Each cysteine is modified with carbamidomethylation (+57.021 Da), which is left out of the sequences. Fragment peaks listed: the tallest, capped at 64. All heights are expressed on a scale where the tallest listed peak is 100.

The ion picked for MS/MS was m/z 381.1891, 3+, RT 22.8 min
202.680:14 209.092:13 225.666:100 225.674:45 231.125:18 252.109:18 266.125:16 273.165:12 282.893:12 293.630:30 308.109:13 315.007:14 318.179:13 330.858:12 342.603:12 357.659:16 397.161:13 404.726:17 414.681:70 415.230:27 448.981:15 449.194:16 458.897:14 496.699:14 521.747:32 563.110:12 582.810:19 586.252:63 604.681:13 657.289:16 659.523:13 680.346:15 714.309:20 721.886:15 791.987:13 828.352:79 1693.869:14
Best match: VTINGAHNCR
Probability: 0.99
Mass error: -0.3 ppm
Matched intensity: 41%
Assignments:
* 266.125 = int(GAH)
* 293.630 = y4++
* 357.659 = y6++
* 414.681 = y7++
* 449.194 = y3
* 521.747 = y9++
* 586.252 = y4
* 657.289 = y5
* 714.309 = y6
* 828.352 = y7

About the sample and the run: Enzymatic digestion was performed using trypsin. Measured on Orbitrap Exploris 480 (HCD).